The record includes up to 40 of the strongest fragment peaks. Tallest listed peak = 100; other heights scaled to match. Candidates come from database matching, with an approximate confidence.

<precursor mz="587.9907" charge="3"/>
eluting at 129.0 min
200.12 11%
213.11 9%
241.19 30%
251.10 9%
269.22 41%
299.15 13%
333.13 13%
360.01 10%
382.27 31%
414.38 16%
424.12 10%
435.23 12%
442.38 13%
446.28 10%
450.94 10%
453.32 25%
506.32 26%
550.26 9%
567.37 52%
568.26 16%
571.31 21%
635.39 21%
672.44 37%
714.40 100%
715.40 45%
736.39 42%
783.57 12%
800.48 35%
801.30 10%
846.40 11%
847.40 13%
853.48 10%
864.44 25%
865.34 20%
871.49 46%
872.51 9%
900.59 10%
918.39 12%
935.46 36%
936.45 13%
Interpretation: [Acetyl]-ILLANFLAQTEALM[Oxidation]R (confidence 90%)
PTMs: acetylation on the N-terminus and oxidation on M14 | Elemental formula: C79H132N20O23S | Mass error: +0.4 ppm | Share of listed intensity explained: 64% | Taxon: Homo sapiens | Order not shown by the fragments: I1-L2, L13-R15
Peak assignments: a2 241.19, b2-H2O 251.10, b2 269.22, b3 382.27, b7^2 414.38, y3 435.23, b4 453.32, y4 506.32, b5-NH3 550.26, b5 567.37, b5 13C 568.26, y5 635.39, b6 714.40, b6 13C 715.40, y6 736.39, y7-H2O 846.40, y7-NH3 847.40, y7 864.44, y8 935.46, y8 13C 936.45

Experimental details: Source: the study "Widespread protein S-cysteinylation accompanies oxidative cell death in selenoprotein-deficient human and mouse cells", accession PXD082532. Species in the dataset: Homo sapiens and Mus musculus. Sample details: extract: in-gel tryptic digest. The proteins were cleaved with trypsin. Precursors were fragmented using HCD; instrument: Orbitrap Fusion Lumos. Fragment masses are of low resolution, good to about 0.5 m/z.